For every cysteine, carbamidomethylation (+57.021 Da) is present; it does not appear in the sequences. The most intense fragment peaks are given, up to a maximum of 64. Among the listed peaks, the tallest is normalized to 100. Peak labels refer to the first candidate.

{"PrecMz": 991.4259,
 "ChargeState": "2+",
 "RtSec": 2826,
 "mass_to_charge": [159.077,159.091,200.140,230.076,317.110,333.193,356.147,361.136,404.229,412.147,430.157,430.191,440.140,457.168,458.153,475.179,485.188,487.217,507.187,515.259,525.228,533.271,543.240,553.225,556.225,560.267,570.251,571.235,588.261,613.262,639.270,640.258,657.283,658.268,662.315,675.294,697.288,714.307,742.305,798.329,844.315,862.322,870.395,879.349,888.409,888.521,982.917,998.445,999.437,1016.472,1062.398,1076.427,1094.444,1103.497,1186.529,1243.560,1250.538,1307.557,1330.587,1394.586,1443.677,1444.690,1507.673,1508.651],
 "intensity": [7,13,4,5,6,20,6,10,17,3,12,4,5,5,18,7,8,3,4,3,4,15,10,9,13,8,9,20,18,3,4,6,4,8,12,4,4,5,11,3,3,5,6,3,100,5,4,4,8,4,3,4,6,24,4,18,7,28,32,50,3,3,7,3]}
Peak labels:
ion	m/z
y2	333.193
y3	404.229
y4	533.271
y5	662.315
y7	888.409
y8	1016.472
y9	1103.497
y10	1250.538
y11	1307.557
y12	1394.586
y13	1507.673
b2	159.077
b4	361.136
b5	475.179
b6	588.261
b7	675.294
b9	879.349
b11	1094.444
y4-H2O	515.259
y7-H2O	870.395
y8-H2O	998.445
y8-NH3	999.437
y10-CH4SO	1186.529
y11-CH4SO	1243.560
y12-CH4SO	1330.587
y13-CH4SO	1443.677
b5-H2O	457.168
b5-NH3	458.153
b6-H2O	570.251
b6-NH3	571.235
b7-H2O	657.283
b7-NH3	658.268
b8-H2O	714.307
b9-NH3	862.322
b11-H2O	1076.427
a6	560.267
p-NH3++	982.917
int DN	230.076
int SDN	317.110
int PEE	356.147
int SDNL	430.191
int PEEE	485.188
int PEEEA	556.225
int PEEEAW	742.305
imm(W)	159.091
y13-CH4SO iso1	1444.690
Rank 1: TGSDNLSGM(+15.99)SQPEEEAWK
Assignment confidence: 0.99
Also possible: none found
Mods: oxidation on M9; Molecular formula: C81H124N22O34S; Intensity explained: 87%; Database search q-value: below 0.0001; Source protein: CYRIA/CYRIB Rac1 binding domain-containing protein (EHI_095810, C4M3D8); Location: 69-86; Precursor neutral mass: 1980.837 Da; Stretches of unproven order: T1-G2, S3-D4, P12-E13, W17-K18

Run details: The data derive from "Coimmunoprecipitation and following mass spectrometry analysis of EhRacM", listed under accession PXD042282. The sample is from Entamoeba histolytica HM-1:IMSS. Sample details: strain: HM-1:IMSS; material: trophozoites; genotype: HA-EhRacM overexpression; treatment: DSP crosslinking; medium: BIS medium; extract: anti-HA co-immunoprecipitation eluate. The protease here was trypsin. The data come from Orbitrap Fusion Lumos.